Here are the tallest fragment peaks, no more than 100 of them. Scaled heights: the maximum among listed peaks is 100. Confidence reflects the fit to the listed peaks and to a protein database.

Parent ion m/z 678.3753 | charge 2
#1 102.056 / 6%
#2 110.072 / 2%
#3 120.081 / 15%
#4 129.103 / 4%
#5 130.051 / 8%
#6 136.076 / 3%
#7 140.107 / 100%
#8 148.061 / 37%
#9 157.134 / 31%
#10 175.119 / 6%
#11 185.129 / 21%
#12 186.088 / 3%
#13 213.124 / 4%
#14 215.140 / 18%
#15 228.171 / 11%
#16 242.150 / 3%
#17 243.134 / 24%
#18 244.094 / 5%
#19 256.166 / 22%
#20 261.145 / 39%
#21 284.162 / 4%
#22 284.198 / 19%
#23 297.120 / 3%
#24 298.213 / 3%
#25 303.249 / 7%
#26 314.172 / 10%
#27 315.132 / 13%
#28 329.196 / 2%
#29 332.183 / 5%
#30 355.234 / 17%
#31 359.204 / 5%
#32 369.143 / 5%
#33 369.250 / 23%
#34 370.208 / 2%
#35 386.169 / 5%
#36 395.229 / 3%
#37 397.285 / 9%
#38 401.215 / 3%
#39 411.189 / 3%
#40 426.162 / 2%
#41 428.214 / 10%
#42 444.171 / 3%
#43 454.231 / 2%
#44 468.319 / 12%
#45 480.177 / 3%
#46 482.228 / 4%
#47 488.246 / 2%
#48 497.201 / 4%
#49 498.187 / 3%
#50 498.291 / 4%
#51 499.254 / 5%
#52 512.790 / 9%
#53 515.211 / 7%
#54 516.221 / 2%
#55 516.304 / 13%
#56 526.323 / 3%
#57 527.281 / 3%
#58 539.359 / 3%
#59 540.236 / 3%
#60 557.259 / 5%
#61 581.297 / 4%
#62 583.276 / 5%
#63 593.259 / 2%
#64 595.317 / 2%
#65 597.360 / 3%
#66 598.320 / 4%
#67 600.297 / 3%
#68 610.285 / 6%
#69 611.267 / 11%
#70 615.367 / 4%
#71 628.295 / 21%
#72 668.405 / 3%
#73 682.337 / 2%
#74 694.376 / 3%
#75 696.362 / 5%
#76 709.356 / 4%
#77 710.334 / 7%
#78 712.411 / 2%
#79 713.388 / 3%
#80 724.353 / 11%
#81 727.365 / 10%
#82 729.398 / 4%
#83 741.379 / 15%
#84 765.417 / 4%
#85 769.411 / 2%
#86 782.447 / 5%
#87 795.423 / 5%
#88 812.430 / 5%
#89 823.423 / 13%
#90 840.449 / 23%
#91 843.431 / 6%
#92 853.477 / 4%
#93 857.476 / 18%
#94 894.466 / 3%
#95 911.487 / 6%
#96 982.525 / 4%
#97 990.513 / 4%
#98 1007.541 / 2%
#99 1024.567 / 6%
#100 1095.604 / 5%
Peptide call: IEANEALVK(+56.03)ALE (confidence 0.90)
Modifications: propionylation on K9
Chemical formula: C60H102N14O21
Share of listed intensity explained: 50%
Bonds covered: 10 of 11
Source protein: ATP synthase F(1) complex subunit delta, mitochondrial (ATP5F1D, P30049)
Precursor neutral mass: 1354.736 Da
Order taken from the database: I1-E2
Assignments:
- 102.06: Imm-E
- 130.05: y1-H2O
- 148.06: y1
- 215.14: a2
- 243.13: b2
- 261.15: y2
- 284.20: int. ALV
- 297.12: int. EAN-H2O
- 314.17: b3
- 315.13: int. EAN
- 332.18: y3
- 355.23: int. VK(+56.03)A
- 369.25: int. K(+56.03)AL
- 386.17: int. ANEA
- 397.29: int. LVK(+56.03)
- 411.19: b4-NH3
- 428.21: b4
- 444.17: int. EANE
- 468.32: int. ALVK(+56.03)
- 498.29: y4-H2O
- 512.79: b9++
- 516.30: y4
- 540.24: b5-NH3
- 557.26: b5
- 597.36: y5-H2O
- 600.30: a6
- 610.29: b6-H2O
- 611.27: b6-NH3
- 615.37: y5
- 628.30: b6
- 713.39: a7
- 724.35: b7-NH3
- 741.38: b7
- 823.42: b8-NH3
- 840.45: b8
- 1007.54: b9-NH3
- 1024.57: b9
- 1095.60: b10

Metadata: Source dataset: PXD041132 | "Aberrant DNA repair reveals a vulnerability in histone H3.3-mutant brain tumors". The specimen is from Homo sapiens. Experimental condition: strain: U2OS; material: cells (histone gel bands from total extract). Proteins were subjected to digestion with trypsin. Fragmentation by HCD; spectra measured on Q Exactive HF.